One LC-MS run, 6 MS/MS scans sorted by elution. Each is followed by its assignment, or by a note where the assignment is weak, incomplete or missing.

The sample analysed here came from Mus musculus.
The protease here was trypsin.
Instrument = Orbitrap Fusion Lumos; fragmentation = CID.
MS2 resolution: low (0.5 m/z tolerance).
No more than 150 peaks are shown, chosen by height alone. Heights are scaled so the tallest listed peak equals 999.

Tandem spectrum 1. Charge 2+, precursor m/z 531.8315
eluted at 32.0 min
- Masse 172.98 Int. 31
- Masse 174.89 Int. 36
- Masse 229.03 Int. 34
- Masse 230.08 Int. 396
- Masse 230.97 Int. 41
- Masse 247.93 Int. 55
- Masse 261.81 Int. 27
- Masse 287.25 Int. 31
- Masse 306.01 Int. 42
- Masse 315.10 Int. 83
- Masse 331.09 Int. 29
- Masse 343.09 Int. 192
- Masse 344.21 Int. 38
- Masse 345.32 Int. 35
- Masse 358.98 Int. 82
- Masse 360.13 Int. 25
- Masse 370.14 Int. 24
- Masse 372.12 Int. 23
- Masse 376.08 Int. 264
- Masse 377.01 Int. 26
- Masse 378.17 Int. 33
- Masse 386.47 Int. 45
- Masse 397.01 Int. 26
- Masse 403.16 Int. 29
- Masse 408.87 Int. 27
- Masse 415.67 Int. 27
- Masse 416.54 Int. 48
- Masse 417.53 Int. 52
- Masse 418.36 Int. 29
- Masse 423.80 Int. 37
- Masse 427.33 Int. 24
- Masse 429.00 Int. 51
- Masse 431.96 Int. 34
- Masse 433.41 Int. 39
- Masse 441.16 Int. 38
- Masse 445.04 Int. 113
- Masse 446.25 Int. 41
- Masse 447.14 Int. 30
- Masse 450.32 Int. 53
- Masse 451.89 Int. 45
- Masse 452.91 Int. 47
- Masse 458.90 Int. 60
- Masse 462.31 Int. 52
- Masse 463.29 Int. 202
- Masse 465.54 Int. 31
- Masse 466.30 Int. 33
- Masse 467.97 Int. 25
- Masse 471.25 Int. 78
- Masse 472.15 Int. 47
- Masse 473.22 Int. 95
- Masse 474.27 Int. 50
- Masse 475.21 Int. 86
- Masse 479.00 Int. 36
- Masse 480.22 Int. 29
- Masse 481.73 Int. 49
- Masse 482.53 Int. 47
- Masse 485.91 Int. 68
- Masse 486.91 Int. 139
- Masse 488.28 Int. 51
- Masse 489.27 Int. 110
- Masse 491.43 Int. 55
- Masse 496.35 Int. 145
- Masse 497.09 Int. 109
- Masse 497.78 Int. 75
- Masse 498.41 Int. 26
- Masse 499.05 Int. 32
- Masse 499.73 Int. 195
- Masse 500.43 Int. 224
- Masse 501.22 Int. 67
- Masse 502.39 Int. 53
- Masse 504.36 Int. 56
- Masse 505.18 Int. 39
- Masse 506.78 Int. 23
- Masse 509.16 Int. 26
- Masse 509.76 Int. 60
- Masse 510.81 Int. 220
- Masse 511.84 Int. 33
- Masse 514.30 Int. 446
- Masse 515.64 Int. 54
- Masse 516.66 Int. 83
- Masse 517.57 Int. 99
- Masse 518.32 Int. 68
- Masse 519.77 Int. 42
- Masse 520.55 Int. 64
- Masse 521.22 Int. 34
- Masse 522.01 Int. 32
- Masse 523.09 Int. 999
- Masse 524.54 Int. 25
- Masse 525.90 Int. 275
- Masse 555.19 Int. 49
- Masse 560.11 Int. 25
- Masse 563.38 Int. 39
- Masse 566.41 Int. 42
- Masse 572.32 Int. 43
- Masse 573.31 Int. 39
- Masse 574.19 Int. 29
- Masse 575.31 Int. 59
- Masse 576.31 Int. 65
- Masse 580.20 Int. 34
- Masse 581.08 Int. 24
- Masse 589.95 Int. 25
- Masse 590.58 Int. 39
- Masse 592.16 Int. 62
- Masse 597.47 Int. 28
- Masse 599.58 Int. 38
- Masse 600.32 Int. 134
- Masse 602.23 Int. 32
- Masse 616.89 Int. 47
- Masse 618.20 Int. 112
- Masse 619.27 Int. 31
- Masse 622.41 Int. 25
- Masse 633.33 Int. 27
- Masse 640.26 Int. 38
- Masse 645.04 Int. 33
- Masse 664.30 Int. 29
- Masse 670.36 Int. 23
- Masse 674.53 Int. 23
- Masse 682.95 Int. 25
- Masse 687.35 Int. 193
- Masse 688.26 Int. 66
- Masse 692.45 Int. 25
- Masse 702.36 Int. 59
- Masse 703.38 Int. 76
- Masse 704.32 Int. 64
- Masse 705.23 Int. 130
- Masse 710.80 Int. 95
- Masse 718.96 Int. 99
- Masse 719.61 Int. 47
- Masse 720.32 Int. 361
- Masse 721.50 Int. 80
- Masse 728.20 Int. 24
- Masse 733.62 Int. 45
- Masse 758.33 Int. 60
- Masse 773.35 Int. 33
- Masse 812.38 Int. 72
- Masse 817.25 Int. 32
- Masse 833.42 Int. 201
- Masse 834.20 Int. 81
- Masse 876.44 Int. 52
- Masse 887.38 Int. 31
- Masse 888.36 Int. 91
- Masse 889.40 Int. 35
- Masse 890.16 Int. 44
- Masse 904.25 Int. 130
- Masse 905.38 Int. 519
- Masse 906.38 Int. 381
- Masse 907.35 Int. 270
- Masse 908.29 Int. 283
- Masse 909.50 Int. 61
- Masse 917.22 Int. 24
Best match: no peptide assigned

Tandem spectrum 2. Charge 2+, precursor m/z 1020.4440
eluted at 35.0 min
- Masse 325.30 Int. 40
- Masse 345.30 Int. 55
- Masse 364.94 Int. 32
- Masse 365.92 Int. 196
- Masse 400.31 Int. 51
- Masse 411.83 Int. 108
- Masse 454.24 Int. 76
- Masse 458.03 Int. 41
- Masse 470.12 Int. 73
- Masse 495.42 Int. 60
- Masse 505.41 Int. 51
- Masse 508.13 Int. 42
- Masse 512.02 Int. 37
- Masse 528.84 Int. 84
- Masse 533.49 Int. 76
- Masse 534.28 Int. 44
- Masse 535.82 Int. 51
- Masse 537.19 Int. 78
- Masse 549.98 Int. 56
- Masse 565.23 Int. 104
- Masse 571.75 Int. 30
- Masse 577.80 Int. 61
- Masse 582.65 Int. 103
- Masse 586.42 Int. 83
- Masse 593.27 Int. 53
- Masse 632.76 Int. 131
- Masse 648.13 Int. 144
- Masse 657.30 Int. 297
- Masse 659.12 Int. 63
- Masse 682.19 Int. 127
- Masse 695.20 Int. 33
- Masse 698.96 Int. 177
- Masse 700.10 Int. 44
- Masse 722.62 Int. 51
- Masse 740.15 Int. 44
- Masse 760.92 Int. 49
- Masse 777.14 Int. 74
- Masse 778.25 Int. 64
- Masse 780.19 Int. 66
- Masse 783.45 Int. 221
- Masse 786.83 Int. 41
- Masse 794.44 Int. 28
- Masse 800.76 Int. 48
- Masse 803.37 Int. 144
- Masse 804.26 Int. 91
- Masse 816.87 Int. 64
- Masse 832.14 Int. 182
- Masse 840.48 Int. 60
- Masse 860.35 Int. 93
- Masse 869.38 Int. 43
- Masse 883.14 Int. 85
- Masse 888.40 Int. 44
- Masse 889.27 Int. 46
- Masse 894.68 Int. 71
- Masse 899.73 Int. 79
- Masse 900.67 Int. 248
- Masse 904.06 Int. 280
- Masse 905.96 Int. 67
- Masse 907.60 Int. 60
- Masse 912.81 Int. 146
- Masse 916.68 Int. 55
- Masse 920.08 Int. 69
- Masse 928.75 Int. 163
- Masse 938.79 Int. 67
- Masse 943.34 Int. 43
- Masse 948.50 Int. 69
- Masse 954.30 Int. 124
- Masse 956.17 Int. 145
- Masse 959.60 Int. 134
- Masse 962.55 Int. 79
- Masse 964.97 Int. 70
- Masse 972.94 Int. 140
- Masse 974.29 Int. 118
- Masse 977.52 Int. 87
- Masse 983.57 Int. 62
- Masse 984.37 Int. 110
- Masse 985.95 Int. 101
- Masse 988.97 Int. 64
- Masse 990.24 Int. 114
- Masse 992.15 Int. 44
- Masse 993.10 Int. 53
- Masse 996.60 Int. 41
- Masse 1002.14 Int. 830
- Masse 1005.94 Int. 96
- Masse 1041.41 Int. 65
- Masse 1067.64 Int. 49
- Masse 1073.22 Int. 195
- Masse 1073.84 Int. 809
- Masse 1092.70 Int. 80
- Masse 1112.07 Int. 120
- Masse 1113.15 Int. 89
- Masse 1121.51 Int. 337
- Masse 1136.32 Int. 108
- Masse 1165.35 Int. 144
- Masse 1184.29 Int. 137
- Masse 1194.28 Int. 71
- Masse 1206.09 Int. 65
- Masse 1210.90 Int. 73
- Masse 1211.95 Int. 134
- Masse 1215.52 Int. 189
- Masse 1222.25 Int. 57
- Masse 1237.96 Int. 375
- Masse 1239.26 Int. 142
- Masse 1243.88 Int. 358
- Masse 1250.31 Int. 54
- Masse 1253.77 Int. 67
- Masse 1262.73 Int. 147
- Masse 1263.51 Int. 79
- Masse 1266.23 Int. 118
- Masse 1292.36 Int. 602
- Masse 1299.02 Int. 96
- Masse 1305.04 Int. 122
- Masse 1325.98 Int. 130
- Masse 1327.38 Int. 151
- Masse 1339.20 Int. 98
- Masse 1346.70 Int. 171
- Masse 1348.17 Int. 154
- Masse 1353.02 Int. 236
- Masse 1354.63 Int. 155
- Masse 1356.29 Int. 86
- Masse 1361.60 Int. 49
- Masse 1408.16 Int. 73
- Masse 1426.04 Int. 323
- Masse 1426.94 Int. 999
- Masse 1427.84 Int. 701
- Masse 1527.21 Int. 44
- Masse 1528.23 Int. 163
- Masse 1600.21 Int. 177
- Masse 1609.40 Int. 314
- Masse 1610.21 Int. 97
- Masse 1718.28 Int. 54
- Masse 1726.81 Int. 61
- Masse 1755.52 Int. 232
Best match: not identified

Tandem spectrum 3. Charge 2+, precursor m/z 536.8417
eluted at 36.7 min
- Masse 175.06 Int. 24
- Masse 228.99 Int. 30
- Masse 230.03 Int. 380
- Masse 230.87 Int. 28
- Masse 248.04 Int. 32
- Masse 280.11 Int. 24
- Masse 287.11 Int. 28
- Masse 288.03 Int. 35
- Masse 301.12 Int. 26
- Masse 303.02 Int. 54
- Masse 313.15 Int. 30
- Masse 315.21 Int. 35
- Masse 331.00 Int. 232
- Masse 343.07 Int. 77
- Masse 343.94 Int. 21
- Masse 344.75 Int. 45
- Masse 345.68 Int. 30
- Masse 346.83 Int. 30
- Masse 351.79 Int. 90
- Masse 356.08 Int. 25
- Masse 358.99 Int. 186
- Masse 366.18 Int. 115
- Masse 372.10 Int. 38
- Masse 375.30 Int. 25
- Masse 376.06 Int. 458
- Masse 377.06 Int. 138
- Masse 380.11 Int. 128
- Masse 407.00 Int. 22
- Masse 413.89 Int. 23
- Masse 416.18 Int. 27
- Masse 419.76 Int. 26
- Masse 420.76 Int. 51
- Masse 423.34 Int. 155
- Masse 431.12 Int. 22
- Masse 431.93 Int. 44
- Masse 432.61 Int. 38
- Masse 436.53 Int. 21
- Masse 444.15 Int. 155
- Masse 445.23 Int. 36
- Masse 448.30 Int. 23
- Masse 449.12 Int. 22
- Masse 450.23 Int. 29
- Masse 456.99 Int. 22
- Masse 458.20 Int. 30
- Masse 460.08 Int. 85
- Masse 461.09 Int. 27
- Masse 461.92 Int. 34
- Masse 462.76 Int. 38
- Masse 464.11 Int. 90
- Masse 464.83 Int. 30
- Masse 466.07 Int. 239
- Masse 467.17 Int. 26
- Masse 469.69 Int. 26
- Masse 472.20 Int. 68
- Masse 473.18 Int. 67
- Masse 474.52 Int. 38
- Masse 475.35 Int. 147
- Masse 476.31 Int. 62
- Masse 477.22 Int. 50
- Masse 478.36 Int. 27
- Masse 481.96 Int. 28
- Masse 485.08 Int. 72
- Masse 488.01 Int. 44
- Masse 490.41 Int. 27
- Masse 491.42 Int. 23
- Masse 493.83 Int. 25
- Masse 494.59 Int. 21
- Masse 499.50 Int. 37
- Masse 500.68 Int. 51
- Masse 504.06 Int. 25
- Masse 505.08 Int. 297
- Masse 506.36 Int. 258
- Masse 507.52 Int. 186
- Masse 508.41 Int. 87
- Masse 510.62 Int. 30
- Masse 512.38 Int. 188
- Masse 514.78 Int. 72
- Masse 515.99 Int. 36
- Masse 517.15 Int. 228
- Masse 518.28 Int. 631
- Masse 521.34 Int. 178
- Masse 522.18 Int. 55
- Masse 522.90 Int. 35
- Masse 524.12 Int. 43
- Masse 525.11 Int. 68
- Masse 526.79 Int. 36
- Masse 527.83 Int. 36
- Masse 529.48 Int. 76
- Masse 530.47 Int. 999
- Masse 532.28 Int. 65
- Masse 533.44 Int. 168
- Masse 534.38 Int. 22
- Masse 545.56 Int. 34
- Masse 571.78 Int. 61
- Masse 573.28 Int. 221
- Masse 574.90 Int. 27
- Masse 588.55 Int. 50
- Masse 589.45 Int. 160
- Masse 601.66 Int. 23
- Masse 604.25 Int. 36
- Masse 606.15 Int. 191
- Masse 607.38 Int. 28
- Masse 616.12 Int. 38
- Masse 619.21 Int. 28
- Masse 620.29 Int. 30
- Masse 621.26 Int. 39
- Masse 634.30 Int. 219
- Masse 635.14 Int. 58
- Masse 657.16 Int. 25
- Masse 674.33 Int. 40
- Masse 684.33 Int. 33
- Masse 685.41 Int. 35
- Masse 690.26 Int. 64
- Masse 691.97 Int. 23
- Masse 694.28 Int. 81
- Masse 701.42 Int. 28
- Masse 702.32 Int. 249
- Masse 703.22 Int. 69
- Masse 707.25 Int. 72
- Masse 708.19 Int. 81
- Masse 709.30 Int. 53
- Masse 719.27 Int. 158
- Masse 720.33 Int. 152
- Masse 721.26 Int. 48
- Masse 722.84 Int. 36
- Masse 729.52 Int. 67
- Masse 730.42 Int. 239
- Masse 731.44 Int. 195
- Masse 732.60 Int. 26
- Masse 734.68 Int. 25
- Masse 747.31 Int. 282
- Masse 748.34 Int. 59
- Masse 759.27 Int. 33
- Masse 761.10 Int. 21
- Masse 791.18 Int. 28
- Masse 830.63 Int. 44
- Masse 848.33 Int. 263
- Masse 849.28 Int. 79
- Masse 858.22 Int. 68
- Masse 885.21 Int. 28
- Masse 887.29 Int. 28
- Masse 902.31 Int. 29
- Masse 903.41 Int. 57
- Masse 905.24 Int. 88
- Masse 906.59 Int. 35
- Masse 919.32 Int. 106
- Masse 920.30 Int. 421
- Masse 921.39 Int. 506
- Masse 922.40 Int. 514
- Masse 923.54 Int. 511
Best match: no peptide assigned

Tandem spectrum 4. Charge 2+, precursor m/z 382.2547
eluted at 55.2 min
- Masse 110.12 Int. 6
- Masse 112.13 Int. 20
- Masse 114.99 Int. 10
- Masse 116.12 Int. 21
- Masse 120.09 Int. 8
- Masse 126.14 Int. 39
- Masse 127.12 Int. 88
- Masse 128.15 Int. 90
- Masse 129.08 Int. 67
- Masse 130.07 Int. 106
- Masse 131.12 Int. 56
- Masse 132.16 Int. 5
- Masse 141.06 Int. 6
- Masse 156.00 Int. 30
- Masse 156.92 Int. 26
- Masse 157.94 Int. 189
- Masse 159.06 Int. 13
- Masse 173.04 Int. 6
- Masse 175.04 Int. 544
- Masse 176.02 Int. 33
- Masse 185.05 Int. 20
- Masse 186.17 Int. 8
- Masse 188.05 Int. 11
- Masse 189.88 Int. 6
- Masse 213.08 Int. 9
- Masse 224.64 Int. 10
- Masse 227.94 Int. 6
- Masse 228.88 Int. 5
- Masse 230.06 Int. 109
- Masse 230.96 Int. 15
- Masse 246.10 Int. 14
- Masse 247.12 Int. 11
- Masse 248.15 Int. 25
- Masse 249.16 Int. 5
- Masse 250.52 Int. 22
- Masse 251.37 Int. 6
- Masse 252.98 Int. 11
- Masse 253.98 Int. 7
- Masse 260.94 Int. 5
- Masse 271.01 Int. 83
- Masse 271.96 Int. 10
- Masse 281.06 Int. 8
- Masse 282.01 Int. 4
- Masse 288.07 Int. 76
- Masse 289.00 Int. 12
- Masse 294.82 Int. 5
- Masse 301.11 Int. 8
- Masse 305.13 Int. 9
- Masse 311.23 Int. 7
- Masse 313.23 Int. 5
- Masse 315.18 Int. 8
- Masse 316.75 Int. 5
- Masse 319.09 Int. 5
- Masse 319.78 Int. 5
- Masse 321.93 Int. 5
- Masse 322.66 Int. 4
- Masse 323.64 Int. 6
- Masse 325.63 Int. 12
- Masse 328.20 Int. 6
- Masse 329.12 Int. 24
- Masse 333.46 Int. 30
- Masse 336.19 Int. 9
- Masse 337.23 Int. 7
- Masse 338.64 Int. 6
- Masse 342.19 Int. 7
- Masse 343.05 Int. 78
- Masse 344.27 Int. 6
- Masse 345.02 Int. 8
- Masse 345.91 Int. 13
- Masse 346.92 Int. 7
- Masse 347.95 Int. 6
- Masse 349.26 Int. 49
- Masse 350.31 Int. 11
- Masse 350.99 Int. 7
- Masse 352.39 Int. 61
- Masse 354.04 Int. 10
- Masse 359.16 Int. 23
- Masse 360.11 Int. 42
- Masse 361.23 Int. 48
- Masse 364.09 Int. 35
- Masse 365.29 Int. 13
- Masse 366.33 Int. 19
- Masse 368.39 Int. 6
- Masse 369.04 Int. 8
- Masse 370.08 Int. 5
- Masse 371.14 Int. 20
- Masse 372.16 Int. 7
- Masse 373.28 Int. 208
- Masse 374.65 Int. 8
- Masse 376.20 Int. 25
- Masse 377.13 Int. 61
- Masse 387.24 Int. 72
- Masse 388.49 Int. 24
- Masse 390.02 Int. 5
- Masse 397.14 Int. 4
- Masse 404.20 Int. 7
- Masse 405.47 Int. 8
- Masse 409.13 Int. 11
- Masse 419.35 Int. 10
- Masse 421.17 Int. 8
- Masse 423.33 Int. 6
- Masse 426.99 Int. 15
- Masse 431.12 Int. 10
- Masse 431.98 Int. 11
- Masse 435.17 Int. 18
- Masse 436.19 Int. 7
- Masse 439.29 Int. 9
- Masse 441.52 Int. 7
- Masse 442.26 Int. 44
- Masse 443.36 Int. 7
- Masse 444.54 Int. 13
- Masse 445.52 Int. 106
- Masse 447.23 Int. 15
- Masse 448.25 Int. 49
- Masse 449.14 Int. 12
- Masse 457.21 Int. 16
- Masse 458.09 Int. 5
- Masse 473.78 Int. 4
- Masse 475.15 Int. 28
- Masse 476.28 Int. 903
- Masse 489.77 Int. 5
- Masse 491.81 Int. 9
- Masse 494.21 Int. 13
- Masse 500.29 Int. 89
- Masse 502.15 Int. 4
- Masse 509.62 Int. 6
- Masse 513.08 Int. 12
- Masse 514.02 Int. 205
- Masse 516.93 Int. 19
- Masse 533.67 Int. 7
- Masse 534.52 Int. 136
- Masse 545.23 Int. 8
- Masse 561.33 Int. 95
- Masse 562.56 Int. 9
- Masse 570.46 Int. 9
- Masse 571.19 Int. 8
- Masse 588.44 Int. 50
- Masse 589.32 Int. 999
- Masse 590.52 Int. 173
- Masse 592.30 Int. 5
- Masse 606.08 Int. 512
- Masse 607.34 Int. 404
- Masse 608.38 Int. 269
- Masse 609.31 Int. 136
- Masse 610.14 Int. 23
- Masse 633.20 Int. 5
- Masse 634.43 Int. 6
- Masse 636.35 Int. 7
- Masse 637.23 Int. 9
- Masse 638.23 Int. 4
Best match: not identified

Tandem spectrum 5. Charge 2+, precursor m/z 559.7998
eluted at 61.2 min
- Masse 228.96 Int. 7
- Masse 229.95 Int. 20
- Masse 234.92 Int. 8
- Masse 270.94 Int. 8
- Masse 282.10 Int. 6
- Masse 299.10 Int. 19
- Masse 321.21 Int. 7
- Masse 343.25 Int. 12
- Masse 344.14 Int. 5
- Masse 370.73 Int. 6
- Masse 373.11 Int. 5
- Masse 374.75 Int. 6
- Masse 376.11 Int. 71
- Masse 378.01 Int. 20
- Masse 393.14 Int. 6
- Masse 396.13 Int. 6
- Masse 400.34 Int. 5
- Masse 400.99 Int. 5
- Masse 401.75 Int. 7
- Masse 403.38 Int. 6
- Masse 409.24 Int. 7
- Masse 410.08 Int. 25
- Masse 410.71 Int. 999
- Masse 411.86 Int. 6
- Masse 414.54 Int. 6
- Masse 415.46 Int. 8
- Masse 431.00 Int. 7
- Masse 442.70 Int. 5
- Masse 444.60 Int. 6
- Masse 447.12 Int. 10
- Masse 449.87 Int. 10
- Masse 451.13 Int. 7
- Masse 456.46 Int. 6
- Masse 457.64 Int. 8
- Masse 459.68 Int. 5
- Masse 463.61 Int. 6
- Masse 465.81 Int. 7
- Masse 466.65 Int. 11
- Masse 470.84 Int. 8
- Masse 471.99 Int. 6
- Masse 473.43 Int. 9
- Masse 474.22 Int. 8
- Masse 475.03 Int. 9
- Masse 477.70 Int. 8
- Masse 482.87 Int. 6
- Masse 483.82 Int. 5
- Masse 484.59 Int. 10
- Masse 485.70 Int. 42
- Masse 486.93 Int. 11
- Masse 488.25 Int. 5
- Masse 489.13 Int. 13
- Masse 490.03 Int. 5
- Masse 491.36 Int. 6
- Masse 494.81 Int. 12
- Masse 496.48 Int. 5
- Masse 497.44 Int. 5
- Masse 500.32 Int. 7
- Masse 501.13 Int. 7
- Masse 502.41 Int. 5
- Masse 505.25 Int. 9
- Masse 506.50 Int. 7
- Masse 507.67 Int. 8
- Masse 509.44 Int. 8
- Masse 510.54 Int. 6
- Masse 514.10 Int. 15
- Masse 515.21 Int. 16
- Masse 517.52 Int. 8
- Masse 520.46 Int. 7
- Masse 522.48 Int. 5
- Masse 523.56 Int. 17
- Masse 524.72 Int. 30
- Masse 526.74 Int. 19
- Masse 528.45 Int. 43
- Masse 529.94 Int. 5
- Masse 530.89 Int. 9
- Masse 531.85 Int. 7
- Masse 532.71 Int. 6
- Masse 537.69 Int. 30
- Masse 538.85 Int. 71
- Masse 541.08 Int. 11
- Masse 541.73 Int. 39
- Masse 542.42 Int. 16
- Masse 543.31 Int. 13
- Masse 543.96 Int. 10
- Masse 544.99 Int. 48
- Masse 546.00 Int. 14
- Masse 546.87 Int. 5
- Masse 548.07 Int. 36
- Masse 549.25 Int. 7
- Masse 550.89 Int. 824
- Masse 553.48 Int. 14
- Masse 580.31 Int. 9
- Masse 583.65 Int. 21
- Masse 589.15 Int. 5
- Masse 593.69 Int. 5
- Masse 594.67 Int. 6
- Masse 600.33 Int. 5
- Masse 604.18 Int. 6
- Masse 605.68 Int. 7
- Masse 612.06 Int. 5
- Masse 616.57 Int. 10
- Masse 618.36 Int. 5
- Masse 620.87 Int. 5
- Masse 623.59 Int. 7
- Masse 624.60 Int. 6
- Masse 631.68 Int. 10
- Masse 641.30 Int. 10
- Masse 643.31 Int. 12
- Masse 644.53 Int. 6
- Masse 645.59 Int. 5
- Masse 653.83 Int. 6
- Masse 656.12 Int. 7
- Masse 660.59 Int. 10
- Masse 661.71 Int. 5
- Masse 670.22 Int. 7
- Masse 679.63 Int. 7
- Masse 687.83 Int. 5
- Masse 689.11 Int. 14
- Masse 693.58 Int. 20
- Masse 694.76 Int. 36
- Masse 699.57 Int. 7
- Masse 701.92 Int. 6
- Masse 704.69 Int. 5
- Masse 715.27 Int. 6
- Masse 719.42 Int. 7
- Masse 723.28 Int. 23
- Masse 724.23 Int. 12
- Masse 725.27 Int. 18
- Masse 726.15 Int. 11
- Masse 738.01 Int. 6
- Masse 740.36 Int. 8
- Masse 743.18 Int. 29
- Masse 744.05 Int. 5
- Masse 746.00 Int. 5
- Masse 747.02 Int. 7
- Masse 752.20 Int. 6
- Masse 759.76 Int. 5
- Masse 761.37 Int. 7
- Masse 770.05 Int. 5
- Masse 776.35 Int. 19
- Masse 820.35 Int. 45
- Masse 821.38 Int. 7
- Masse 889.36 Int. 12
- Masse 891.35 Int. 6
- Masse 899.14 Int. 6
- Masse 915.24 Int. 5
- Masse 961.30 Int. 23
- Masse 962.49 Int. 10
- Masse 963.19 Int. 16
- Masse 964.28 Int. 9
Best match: no peptide assigned

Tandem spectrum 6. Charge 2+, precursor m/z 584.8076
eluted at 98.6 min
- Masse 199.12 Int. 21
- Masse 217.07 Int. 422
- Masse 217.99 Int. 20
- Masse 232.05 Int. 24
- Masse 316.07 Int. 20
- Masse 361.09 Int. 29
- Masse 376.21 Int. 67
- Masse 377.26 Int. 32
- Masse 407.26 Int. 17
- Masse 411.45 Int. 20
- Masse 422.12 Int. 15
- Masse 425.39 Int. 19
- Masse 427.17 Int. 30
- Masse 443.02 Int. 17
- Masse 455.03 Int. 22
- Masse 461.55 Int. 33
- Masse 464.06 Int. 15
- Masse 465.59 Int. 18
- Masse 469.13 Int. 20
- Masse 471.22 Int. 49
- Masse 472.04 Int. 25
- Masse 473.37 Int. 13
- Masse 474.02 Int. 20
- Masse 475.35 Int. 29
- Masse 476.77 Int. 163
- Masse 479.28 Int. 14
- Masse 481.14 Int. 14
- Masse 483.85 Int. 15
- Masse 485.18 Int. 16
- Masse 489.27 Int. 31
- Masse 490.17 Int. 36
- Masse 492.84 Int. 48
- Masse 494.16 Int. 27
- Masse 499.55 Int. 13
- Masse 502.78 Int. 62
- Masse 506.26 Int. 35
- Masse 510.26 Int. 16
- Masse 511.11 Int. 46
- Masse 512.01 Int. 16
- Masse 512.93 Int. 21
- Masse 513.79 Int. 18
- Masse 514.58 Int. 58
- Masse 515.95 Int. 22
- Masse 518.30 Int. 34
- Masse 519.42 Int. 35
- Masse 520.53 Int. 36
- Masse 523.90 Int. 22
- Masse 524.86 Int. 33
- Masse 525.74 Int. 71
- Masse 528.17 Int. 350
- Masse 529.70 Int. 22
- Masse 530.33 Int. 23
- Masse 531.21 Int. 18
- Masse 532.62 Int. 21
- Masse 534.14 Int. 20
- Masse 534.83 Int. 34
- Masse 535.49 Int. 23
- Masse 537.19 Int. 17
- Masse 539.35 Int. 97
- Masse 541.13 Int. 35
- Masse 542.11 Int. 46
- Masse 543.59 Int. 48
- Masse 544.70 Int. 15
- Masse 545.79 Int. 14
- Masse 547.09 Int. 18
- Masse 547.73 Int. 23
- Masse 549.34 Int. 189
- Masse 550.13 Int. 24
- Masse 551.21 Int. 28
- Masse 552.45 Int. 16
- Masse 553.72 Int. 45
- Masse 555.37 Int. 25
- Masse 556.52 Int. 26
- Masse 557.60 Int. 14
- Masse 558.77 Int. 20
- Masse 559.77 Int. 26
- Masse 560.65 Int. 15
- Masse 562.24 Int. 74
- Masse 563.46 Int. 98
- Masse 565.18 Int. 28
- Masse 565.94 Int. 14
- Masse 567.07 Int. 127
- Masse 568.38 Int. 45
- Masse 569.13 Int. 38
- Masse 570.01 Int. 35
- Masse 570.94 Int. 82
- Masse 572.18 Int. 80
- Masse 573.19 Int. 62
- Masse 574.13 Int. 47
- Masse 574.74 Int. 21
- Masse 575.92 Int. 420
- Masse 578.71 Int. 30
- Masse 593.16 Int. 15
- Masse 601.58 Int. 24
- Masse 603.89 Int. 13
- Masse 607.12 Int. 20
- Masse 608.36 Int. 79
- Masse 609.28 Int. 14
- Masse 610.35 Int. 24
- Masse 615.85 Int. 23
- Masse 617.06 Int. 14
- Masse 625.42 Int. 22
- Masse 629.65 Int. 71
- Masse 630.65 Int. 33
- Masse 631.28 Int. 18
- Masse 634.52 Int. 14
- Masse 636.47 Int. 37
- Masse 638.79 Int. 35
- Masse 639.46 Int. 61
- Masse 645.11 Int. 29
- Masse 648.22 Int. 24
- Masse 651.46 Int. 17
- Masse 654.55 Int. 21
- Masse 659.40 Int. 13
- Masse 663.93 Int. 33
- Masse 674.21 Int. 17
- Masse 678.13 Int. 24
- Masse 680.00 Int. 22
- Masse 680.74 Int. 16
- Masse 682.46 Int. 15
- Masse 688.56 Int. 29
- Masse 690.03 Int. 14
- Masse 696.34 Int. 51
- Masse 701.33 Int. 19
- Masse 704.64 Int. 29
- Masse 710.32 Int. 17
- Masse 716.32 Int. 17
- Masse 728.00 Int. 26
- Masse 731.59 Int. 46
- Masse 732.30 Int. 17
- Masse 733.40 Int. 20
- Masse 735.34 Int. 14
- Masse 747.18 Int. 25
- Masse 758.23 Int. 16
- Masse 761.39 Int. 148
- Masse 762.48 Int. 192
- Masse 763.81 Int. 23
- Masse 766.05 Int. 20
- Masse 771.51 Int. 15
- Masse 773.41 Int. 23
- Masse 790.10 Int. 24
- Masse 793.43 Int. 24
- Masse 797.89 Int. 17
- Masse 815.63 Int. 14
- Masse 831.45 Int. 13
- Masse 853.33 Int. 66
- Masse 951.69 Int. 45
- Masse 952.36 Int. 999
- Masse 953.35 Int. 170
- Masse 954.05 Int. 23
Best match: no peptide assigned